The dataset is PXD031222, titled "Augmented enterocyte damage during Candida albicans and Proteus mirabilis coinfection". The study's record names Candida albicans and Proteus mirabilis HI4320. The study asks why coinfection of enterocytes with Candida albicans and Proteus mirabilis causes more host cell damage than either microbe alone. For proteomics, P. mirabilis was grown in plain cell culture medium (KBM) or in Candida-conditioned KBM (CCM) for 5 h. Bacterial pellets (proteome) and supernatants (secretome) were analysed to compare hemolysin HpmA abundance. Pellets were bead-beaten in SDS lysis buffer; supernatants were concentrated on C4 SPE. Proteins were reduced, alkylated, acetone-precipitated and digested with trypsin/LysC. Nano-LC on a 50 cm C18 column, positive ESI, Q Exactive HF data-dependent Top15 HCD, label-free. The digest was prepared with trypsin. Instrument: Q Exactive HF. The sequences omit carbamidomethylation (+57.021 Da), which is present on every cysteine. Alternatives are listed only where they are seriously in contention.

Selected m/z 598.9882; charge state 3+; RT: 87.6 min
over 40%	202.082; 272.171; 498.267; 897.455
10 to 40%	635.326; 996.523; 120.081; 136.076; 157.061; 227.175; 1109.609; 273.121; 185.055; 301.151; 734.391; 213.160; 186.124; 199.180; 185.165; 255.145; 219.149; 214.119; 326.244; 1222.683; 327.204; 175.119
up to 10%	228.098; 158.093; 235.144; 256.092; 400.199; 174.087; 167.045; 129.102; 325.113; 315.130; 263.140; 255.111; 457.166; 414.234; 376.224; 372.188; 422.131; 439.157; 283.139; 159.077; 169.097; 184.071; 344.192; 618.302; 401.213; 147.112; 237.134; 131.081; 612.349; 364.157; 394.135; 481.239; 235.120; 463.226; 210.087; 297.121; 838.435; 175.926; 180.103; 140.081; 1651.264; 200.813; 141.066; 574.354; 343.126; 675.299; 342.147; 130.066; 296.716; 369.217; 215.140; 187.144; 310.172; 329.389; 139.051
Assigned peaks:
175.12 y1
272.17 y2
401.21 y3
498.27 y4
635.33 y5
734.39 y6
897.46 y7
996.52 y8
1109.61 y9
1222.68 y10
202.08 b2
273.12 b3
158.09 y1-17
255.15 y2-17
481.24 y4-17
618.30 y5-17
184.07 b2-18
185.06 b2-17
255.11 b3-18
256.09 b3-17
343.13 b4-17
457.17 b5-17
174.09 a2
131.08 int AS-28
141.07 int AS-18
159.08 int AS
185.17 int VL-28
186.12 int NV-28
199.18 int LL-28
213.16 int VL
214.12 int NV
227.18 int LL
235.12 int HP
235.14 int VY-28
237.13 int VH
263.14 int VY
283.14 int SNV-18
301.15 int SNV
326.24 int VLL
327.20 int NVL
372.19 int ASNV
376.22 int LVY
400.20 int YVH
414.23 int SNVL
463.23 int VHPE
136.08 Imm-Y
Proposed peptide: SNASNVLLVYVHPEPR
Match probability: 0.99
Mods: none | Precursor mass error: +0.2 ppm | Cleavages seen: 12 of 15 | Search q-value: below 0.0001 | Protein match: Glutathione-regulated potassium-efflux system ancillary protein KefG (kefG, B4EYX0) | Residues: 2-17 | Species: Proteus mirabilis